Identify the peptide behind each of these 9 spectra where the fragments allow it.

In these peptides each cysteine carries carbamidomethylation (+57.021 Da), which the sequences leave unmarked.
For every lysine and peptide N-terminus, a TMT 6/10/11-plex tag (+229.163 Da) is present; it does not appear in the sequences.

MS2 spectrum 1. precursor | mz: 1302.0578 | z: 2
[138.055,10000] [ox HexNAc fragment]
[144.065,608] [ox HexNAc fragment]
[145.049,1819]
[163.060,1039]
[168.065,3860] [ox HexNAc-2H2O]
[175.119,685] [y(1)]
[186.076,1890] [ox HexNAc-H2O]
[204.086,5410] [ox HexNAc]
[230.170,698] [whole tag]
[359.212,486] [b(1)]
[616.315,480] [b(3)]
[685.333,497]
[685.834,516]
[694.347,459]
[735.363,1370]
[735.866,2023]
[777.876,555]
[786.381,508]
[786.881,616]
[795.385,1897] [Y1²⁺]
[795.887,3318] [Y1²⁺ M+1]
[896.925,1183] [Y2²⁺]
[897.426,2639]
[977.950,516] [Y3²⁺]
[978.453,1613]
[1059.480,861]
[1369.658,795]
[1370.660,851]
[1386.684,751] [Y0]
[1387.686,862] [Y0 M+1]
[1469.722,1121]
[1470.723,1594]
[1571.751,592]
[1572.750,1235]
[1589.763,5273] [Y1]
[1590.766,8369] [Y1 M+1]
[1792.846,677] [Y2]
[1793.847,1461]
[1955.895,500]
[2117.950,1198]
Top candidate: EEQFN(HexNAc2Hex5)STFR
Estimated confidence: strong
Not ruled out: none
Calculated mass: 2602.1007 Da

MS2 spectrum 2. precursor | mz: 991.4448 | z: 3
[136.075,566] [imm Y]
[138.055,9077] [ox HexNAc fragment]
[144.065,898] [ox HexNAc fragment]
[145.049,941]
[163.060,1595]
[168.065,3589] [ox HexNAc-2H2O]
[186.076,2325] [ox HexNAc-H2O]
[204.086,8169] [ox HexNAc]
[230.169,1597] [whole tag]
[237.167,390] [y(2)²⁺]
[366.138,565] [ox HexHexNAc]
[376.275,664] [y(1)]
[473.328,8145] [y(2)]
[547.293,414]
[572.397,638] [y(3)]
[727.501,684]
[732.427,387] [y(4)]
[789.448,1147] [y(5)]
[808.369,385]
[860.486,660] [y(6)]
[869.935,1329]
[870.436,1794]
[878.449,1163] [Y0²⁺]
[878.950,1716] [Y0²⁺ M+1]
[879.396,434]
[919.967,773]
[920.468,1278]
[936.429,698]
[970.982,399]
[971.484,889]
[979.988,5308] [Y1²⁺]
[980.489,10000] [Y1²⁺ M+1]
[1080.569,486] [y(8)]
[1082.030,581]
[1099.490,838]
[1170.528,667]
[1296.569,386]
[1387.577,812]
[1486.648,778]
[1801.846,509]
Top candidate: N(HexNAc2Hex5)CTAGYAGCVPK
Estimated confidence: strong
Not ruled out: none
Calculated mass: 2971.3078 Da

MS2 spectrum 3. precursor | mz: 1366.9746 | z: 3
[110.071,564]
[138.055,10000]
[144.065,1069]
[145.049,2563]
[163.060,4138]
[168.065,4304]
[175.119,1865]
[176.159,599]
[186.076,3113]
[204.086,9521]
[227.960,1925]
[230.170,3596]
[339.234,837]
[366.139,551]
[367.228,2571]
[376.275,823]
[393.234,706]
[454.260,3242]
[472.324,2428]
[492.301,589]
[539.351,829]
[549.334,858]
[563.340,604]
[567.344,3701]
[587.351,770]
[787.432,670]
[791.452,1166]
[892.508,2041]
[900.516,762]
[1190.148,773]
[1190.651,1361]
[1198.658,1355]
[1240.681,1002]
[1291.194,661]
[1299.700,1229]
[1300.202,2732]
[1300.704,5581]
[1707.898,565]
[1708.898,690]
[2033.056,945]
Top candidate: no confident match

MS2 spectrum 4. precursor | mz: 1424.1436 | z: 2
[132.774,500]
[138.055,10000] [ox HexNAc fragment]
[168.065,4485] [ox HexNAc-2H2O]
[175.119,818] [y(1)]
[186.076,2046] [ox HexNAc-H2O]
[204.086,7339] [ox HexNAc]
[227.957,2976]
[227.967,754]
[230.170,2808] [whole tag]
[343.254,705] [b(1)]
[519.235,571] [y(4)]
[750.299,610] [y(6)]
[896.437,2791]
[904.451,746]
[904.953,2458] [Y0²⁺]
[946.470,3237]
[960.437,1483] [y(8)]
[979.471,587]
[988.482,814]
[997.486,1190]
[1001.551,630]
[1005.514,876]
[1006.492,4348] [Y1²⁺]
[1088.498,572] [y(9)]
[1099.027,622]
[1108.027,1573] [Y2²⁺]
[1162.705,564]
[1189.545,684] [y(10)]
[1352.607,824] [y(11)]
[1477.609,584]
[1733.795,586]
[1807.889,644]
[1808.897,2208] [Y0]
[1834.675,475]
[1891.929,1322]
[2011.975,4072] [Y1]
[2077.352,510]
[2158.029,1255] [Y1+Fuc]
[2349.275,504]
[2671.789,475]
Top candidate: LN(HexNAc2Hex3Fuc1)YTQPLCACPSR
Estimated confidence: strong
Not ruled out: none
Calculated mass: 2846.2663 Da
Protein match: Doublesex cognate 73A (dsx-c73A, Q9VV62)

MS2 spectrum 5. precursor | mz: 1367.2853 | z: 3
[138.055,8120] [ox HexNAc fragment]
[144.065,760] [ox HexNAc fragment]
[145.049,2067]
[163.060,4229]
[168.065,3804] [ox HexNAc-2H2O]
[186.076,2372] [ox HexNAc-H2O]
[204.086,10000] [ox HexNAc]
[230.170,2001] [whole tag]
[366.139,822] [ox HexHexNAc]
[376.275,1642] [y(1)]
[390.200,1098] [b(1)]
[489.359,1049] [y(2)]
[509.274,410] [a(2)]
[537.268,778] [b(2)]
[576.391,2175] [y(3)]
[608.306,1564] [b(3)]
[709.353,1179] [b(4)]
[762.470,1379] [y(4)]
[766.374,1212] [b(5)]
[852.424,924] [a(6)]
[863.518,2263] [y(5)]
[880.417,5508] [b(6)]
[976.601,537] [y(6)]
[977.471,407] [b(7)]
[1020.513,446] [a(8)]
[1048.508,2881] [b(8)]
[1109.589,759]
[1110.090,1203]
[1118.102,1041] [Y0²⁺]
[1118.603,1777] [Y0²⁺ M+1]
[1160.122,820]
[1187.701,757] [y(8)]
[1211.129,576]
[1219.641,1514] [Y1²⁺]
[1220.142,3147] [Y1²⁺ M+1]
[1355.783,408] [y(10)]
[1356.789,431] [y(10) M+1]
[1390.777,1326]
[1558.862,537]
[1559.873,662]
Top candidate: CFATGNPAPN(HexNAc2Hex9)ITWSLK
Estimated confidence: strong
Not ruled out: none
Calculated mass: 4098.8265 Da

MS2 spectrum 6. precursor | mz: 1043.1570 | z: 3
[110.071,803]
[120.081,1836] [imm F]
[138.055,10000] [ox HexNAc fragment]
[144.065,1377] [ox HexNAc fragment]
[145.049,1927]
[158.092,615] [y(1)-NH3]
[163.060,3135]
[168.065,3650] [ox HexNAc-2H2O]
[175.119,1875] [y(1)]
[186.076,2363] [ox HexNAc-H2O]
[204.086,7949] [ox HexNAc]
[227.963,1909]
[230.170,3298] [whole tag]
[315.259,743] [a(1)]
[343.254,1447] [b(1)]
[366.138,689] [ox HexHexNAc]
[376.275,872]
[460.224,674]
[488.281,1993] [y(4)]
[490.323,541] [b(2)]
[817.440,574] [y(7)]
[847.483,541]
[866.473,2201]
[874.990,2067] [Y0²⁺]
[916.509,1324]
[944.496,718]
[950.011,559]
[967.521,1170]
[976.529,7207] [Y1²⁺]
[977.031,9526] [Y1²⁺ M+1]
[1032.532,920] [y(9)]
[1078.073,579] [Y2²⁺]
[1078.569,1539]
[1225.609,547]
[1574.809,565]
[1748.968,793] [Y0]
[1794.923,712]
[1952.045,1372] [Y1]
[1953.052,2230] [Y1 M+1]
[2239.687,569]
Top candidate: LFN(HexNAc2Hex6)LSQTLDEIAR
Estimated confidence: strong
Not ruled out: none
Calculated mass: 3126.4428 Da
Protein match: Laminin subunit gamma-1 (LanB2, P15215)

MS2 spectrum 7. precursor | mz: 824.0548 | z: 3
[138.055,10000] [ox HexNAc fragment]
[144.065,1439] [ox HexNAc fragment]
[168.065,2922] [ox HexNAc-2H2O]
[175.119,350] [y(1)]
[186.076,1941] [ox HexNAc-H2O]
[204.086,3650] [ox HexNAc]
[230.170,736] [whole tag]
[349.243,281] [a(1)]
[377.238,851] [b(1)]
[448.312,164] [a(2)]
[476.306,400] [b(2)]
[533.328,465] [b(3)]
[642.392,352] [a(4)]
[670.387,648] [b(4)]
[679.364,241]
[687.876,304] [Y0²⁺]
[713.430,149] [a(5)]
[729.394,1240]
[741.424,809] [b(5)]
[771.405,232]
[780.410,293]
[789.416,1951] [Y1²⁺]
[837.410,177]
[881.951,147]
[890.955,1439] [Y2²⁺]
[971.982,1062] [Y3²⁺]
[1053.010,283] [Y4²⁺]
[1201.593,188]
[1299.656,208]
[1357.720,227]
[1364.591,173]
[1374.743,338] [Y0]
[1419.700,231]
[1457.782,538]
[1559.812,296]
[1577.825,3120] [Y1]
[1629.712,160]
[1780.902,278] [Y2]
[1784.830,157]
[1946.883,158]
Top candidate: FVGHAPN(HexNAc3Hex3)FTR
Estimated confidence: strong
Not ruled out: none
Calculated mass: 2469.1373 Da
Protein match: EG:8D8.1 protein (fs(1)N, O76904)

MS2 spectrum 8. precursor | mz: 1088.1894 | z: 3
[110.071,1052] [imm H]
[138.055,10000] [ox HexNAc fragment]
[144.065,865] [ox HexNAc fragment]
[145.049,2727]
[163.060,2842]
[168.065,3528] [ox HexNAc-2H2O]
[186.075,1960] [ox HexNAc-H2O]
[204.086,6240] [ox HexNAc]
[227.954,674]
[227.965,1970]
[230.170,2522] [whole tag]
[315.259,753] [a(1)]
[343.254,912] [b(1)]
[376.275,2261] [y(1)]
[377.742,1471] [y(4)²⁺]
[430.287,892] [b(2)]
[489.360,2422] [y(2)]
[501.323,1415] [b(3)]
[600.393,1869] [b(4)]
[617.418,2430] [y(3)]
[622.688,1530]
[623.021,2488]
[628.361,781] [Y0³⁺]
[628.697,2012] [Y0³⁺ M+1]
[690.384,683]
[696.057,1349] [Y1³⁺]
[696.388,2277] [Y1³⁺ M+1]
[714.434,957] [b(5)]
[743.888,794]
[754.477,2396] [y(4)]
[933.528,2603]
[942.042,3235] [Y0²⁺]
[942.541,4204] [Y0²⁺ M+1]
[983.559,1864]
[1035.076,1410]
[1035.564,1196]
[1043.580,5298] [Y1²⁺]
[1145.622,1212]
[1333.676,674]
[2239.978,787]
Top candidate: ISAVNN(HexNAc2Hex6)ATEHQLK with an M+1 precursor
Estimated confidence: strong
Not ruled out: none
Calculated mass: 3260.5435 Da

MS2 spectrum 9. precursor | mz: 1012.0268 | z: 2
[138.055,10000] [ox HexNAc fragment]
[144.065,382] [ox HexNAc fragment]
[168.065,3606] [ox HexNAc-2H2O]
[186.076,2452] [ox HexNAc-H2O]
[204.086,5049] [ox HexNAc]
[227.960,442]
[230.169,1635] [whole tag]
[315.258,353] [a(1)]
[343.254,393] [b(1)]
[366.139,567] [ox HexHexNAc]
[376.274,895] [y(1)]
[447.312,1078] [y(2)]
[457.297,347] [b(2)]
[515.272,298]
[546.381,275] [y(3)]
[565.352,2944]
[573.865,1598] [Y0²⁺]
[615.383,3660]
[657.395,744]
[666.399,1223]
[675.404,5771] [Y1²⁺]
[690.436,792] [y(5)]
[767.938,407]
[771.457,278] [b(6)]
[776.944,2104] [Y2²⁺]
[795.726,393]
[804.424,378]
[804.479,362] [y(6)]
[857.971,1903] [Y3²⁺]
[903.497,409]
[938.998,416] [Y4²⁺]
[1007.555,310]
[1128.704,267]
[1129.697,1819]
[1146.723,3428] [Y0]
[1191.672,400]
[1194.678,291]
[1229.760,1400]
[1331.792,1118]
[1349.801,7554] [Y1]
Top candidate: LNGSVAK, glycosylated (about 876 Da of glycan, composition uncertain)
Estimated confidence: strong
Not ruled out: none

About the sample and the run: The sample was obtained from Drosophila melanogaster. Conditions of this sample: material: embryos; time: 18-24 h after egg laying; extract: anti-HA immunoprecipitation; mixed conditions: BRWD3-HA IP and Oregon-R control IP, 3 replicates each. The protein sample was treated with trypsin for digestion. Spectra from Orbitrap Fusion, fragmentation method HCD.